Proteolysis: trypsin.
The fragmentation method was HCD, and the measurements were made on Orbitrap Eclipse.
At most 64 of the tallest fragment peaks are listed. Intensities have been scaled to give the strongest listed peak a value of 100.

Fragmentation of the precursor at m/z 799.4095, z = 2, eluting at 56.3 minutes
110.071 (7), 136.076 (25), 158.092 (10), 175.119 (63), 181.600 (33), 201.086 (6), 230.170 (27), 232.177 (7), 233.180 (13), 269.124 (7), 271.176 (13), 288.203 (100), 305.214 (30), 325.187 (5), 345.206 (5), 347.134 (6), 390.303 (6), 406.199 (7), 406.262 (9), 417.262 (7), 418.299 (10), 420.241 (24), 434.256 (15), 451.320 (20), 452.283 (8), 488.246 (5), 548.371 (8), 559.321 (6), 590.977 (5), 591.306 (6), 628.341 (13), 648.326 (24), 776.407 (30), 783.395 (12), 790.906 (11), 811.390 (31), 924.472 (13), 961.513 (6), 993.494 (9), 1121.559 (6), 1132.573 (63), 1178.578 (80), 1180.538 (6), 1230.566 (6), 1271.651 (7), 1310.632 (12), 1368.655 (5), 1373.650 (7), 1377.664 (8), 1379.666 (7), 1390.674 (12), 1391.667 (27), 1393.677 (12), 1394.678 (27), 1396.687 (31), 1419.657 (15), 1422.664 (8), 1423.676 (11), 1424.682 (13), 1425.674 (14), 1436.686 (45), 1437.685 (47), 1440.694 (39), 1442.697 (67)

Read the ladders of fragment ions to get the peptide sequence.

The precursor at m/z 799.4095 with charge 2+ has a neutral mass of 1596.804 Da.

y-ion series, C-terminus onward, starting at 19.018 (water plus a proton):
y1 175.119: +156.101 = R
y2 288.203: +113.084 = L/I
y? 559.321: +271.118 = a gap consistent with D + R
y? 1121.559: +562.238 = an unread stretch
y? 1178.578: +57.019 = G
Final y -> MH+: 419.23 = D with the terminal +304.21

b ions in order from the N-terminus, measured from a proton (1.007):
b1 420.241: +419.234 = D with the terminal +304.21
b3 591.306: +171.065 = a gap consistent with G + N
b4 648.326: +57.020 = G
b5 811.390: +163.064 = Y
b6 924.472: +113.082 = L/I

Given the precursor mass, the b ion at 591.306 and the y ion at 1121.559 break bonds that are 114.05 apart: N
Given the precursor mass, the b ion at 924.472 and the y ion at 559.321 break bonds that are 115.03 apart: tentatively D

Putting the steps together: [TMTpro]-DGNGYL(115.03 Da)(271.118 Da)LR. This is not a full sequence. Mass does not tell L from I, so L stands for either.

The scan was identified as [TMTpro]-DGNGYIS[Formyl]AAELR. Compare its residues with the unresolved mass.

115.03 Da is S[Formyl], whose residues add up to 115.027.
271.118 Da is AAE, whose residues add up to 271.117.
The whole peptide comes to 1596.807 Da, against 1596.804 measured.

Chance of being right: 0.85
Explained peaks:
m/z 175.119: y(1)
m/z 288.203: y(2)
m/z 559.321: y(5)
m/z 1121.559: y(10)
m/z 1178.578: y(11)
m/z 420.241: b(1)
m/z 591.306: b(3)
m/z 648.326: b(4)
m/z 811.390: b(5)
m/z 924.472: b(6)
m/z 158.092: y(1)-NH3
m/z 271.176: y(2)-NH3
m/z 783.395: a(5)
m/z 136.076: imm. Y
m/z 305.214: intact tag